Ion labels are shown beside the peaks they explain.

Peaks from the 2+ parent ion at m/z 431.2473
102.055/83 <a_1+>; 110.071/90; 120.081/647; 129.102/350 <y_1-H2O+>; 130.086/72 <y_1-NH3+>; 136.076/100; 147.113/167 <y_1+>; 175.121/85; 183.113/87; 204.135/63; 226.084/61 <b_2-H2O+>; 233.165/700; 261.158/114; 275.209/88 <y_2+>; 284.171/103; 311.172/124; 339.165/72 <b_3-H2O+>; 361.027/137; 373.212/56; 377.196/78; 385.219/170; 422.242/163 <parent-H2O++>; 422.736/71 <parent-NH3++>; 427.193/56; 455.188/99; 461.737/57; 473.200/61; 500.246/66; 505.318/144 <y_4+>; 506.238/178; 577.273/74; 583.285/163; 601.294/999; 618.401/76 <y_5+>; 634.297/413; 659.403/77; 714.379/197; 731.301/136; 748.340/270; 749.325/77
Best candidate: ENIMVKK (probable)
Precursor error: +1.2 ppm
Bonds covered: 4 of 6
Source protein: Ribosomal subunit interface protein (Celly_0532, F0RA38)
Protein's organism: Cellulophaga lytica
Measured neutral mass: 860.480 Da
Likely also present: LNGAEMAR (2+, m/z 431.22): y_1+ 175.121, y_3+ 377.196, y_4+ 506.238, y_5+ 577.273, y_6+ 634.297, y_7+ 748.340

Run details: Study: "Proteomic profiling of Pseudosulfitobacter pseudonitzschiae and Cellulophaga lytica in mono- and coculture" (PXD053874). The study's record names Cellulophaga lytica and Pseudosulfitobacter pseudonitzschiae. The sample: material: cells from agar colonies; medium: RMAR agar (1.2% agar). Protease for the digest: trypsin. Measured on Orbitrap Exploris 480 (HCD).